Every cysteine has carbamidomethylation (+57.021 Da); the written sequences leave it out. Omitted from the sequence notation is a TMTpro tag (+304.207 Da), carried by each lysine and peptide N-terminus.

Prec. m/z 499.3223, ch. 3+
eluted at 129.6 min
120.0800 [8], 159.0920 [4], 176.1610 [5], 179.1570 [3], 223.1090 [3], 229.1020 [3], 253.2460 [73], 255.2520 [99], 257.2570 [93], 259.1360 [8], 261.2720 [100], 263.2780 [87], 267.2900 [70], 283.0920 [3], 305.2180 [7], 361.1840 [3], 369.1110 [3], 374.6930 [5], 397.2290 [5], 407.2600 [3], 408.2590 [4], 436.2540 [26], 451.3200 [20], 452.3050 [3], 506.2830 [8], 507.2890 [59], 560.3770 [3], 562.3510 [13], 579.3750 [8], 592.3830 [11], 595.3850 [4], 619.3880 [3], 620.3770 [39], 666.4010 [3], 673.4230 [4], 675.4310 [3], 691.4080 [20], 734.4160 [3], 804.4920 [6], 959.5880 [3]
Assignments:
a1+: 408.2590
b1+: 436.2540
y1+: 451.3200
b2+: 507.2890
y2-NH3+: 562.3510
y2+: 579.3750
a3+: 592.3830
b3+: 620.3770
y3-NH3+: 675.4310
b4+: 691.4080
b5+: 804.4920
Candidates:
1. MAIALLQK (prob. 99%)
Modified residues: only the fixed ones
Formula: C56[13C]14H124N12[15N]4O16S
Theoretical neutral mass: 1494.9453 Da
Mass error: -0.2 ppm
Matched intensity: 25%
Precursor neutral mass: 1494.945 Da

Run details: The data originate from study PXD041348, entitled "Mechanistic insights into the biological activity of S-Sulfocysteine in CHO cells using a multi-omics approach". The sample derives from Cricetulus griseus. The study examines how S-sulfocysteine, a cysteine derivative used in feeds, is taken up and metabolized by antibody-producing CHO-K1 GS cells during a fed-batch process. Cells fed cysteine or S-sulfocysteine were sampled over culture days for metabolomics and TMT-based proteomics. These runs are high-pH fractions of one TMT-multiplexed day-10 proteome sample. The sample: run type: fraction series; strain: CHO-K1 GS; material: cells; extract: tryptic peptides, high pH reversed-phase fraction; fraction: fraction 4. Proteolytic enzyme: trypsin. The instrument was timsTOF Pro.